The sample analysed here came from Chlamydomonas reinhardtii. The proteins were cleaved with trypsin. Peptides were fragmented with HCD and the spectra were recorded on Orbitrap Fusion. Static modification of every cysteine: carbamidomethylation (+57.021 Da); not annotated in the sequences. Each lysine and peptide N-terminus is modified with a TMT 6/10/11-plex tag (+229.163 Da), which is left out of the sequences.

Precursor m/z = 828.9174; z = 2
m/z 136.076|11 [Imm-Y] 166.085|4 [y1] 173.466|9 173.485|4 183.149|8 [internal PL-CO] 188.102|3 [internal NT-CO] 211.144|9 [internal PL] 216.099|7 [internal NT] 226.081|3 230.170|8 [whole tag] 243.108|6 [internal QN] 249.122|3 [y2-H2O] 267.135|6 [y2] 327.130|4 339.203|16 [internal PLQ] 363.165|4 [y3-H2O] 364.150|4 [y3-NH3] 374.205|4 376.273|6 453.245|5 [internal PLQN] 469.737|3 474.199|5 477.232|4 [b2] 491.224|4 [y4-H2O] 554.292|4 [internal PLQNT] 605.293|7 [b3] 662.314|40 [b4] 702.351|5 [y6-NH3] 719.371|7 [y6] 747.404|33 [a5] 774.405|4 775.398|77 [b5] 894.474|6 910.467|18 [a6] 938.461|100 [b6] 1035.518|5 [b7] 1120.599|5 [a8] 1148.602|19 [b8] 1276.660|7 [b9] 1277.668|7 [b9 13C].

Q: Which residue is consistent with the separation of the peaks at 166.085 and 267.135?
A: The spacing of 101.050 matches threonine (T), whose residue mass is 101.048.

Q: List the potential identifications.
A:
- SCQGIYPLQNTF - very high